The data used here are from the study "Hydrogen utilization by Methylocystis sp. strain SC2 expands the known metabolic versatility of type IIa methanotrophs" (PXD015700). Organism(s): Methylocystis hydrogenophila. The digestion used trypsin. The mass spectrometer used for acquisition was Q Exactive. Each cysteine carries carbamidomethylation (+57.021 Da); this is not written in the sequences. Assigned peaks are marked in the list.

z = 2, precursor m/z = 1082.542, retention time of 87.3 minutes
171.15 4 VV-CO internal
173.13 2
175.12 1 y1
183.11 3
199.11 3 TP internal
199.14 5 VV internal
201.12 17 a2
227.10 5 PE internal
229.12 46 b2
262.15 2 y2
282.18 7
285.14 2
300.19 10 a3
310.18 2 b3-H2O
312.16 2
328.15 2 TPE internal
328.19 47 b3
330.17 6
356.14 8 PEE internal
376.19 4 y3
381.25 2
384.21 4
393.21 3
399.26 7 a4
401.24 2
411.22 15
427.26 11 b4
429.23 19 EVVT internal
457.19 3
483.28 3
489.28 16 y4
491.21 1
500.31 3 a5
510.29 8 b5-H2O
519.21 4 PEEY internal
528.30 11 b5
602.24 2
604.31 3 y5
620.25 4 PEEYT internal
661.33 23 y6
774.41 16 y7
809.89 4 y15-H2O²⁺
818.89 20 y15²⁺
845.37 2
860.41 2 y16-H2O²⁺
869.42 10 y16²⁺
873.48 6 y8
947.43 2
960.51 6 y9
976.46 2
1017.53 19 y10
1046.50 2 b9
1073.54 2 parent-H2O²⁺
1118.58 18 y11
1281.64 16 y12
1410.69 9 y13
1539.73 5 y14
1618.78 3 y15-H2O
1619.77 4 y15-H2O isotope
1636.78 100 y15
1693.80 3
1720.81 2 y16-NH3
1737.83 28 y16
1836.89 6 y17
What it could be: {"VEVVTPEEYTGSVIGDLNSR": 0.99}
Molecular formula: C93H150N24O35
Explained intensity: 89%
Backbone bonds with an ion: 18 of 19
Observed mass: 2163.069 Da
Order taken from the database: V1-E2